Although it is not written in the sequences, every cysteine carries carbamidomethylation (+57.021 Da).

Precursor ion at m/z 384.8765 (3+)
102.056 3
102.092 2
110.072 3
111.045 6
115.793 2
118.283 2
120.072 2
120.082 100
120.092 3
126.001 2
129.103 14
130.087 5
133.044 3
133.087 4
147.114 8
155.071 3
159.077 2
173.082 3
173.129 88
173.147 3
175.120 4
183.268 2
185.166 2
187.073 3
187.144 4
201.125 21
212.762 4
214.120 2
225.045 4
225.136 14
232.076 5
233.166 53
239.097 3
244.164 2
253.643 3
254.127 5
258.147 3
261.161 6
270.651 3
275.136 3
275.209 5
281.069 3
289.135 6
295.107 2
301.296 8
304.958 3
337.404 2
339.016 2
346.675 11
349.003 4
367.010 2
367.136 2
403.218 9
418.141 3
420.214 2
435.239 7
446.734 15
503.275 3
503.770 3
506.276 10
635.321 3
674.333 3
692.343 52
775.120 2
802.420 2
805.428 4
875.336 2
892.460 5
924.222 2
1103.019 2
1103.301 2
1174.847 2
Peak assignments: 147.114 -> y1+; 275.209 -> y2+; 435.239 -> y3+; 506.276 -> y4+; 253.643 -> y4++; 635.321 -> y5+; 692.343 -> y6+; 346.675 -> y6++; 805.428 -> y7+; 403.218 -> y7++; 892.460 -> y8+; 446.734 -> y8++; 503.275 -> y9++; 261.161 -> b2+; 129.103 -> y1-H2O+; 130.087 -> y1-NH3+; 674.333 -> y6-H2O+; 233.166 -> a2+; 159.077 -> int. GE-CO; 173.129 -> int. IS-CO; 187.073 -> int. GE; 201.125 -> int. IS; 232.076 -> int. AC; 258.147 -> int. SLG; 289.135 -> int. CK; 418.141 -> int. GEAC; 102.056 -> E immonium; 120.082 -> F immonium; 133.044 -> C(cam) immonium
Candidate sequences:
1) FISLGEACKK	almost certain, 99%
Mass error: +5.9 ppm; Intensity explained: 77%; Cleavages seen: 9 of 9; Protein match: Complement C3 (C3, P01024); Protein positions: 713-722; Observed mass: 1151.608 Da; Stretches of unproven order: none

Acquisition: The sample was prepared from Homo sapiens. Conditions of this sample: material: explant culture medium; clinical group: normal (Collins grade 0-1); treatment: no treatment; time: pooled medium days 3-21; medium: low-glucose phenol red-free DMEM. Protease used: trypsin. For these measurements the instrument was Q Exactive HF-X and fragmentation was done by HCD.